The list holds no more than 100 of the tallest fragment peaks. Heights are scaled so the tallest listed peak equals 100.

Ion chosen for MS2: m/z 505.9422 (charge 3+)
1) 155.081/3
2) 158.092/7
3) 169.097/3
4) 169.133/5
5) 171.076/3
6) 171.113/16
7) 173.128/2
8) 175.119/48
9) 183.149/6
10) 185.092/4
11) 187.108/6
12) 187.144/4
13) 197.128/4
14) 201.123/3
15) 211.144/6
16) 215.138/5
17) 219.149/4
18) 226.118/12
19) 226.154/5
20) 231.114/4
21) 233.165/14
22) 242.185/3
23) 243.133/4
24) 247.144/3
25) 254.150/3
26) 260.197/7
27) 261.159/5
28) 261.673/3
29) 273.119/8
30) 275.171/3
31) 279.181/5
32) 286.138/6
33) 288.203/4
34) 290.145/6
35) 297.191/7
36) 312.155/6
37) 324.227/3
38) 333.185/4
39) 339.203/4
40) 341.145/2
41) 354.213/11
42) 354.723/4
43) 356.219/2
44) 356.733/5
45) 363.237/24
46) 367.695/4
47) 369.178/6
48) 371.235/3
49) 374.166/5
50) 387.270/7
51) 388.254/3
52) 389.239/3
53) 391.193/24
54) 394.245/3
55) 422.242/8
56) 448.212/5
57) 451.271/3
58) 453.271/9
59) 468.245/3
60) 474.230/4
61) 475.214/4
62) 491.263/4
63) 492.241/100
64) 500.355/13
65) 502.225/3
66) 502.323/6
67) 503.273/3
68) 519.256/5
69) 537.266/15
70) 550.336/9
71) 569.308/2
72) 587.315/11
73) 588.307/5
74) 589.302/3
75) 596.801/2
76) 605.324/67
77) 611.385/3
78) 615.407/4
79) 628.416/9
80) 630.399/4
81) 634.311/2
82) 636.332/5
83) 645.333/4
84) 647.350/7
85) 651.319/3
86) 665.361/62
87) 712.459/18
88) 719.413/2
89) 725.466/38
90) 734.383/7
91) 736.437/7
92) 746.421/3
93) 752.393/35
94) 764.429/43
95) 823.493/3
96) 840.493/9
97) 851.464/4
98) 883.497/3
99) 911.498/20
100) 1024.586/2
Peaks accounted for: 155.081 = int GP | 158.092 = y1-NH3 | 169.097 = b4-NH3(2+) | 169.133 = int PV-CO | 175.119 = y1 | 187.144 = int LT-CO | 197.128 = int PV | 215.138 = int LT | 219.149 = int VF-CO | 226.118 = int PAG | 226.154 = b2 | 233.165 = int FL-CO | 247.144 = int VF | 254.150 = int GPV | 261.159 = int FL | 273.119 = y2-NH3 | 279.181 = b3-H2O | 290.145 = y2 | 297.191 = b3 | 312.155 = int PVD | 333.185 = b7(2+) | 354.213 = b4 | 367.695 = y6-H2O(2+) | 369.178 = int GPVD | 374.166 = y3-NH3 | 391.193 = y3 | 422.242 = int PAGPV | 451.271 = b5 | 474.230 = y4-H2O | 475.214 = y4-NH3 | 492.241 = y4 | 537.266 = int PAGPVD | 550.336 = b6 | 587.315 = y5-H2O | 605.324 = y5 | 647.350 = b7-H2O | 665.361 = b7 | 734.383 = y6-H2O | 736.437 = a8 | 746.421 = b8-H2O | 752.393 = y6 | 764.429 = b8 | 851.464 = y7 | 883.497 = a9 | 911.498 = b9 | 1024.586 = b10
Likeliest peptide: KPAGPVDVFLTTDR
Conf.: 0.99
Molecular formula: C68H110N18O21
Mass error: -3.0 ppm
Bonds covered: 12 of 13
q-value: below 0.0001
Order not fixed by the main ion series: K1-P2

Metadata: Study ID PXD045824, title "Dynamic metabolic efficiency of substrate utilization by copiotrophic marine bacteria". The study covers Alteromonas macleodii and Ruegeria pomeroyi DSS-3. Conditions of this sample: strain: DSS-3; material: cells; medium: acetate. Protease used: trypsin. The data come from Orbitrap Fusion.